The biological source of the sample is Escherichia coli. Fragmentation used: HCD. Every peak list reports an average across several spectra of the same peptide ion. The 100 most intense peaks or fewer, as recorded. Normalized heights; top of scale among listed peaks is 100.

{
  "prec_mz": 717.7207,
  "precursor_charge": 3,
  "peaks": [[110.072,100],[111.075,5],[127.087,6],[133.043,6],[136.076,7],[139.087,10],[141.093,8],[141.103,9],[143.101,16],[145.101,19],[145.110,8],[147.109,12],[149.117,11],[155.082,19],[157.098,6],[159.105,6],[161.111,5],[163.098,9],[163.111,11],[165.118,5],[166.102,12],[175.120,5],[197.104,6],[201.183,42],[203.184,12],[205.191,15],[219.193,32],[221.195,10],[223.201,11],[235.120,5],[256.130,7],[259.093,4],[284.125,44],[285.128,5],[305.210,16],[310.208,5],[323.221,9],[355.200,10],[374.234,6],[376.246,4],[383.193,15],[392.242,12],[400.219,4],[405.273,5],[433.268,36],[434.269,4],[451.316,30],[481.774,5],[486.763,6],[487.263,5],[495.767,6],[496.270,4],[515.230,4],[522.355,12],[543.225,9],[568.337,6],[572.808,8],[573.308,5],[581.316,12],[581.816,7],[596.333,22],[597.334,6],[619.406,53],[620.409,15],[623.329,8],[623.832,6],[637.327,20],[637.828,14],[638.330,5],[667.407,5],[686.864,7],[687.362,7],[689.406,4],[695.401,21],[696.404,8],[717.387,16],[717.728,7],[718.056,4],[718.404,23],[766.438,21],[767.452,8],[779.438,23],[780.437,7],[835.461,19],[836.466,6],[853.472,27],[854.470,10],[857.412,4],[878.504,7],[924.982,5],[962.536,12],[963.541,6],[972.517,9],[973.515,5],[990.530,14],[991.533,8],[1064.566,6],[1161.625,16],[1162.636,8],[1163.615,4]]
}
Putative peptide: (itraq8)-QYVASHPGEVC(cam)PAK(itraq8) (almost certain)
Modified residues: an iTRAQ 8-plex tag on the N-terminus, carbamidomethylation on C11 and an iTRAQ 8-plex tag on K14
Theoretical neutral mass: 2150.1404 Da
Share of listed intensity explained: 66%
Bond coverage: 13 of 13
From protein: Alkyl hydroperoxide reductase C (ahpC, P0AE08)
Residues: 156-169
Order not shown by the fragments: none
Peak annotations: 110.072 -> H immonium, 111.075 -> H immonium iso1, 127.087 -> internal-PG-CO, 133.043 -> C(cam) immonium, 136.076 -> Y immonium, 155.082 -> internal-PG, 235.120 -> internal-HP, 284.125 -> internal-PGE, 285.128 -> internal-PGE iso1, 305.210 -> intact tag, 310.208 -> y3²⁺, 383.193 -> internal-PGEV, 405.273 -> a1, 433.268 -> b1, 434.269 -> b1 iso1, 451.316 -> y1, 486.763 -> b6-H2O²⁺, 487.263 -> b6-H2O²⁺ iso1, 495.767 -> b6²⁺, 496.270 -> b6²⁺ iso1, 522.355 -> y2, 543.225 -> internal-PGEVC(cam), 568.337 -> a2, 572.808 -> b8²⁺, 573.308 -> b8²⁺ iso1, 581.316 -> y8²⁺, 581.816 -> y8²⁺ iso1, 596.333 -> b2, 597.334 -> b2 iso1, 619.406 -> y3, 620.409 -> y3 iso1, 637.327 -> b9²⁺, 637.828 -> b9²⁺ iso1, 638.330 -> b9²⁺ iso2, 667.407 -> a3, 686.864 -> b10²⁺, 687.362 -> b10²⁺ iso1, 695.401 -> b3, 696.404 -> b3 iso1, 717.728 -> precursor³⁺, 718.056 -> precursor³⁺ iso1, 766.438 -> b4, 767.452 -> b4 iso1, 779.438 -> y4, 780.437 -> y4 iso1, 835.461 -> b5-H2O, 836.466 -> b5-H2O iso1, 853.472 -> b5, 854.470 -> b5 iso1, 878.504 -> y5, 962.536 -> a6, 963.541 -> a6 iso1, 972.517 -> b6-H2O, 973.515 -> b6-H2O iso1, 990.530 -> b6, 991.533 -> b6 iso1, 1064.566 -> y7, 1161.625 -> y8, 1162.636 -> y8 iso1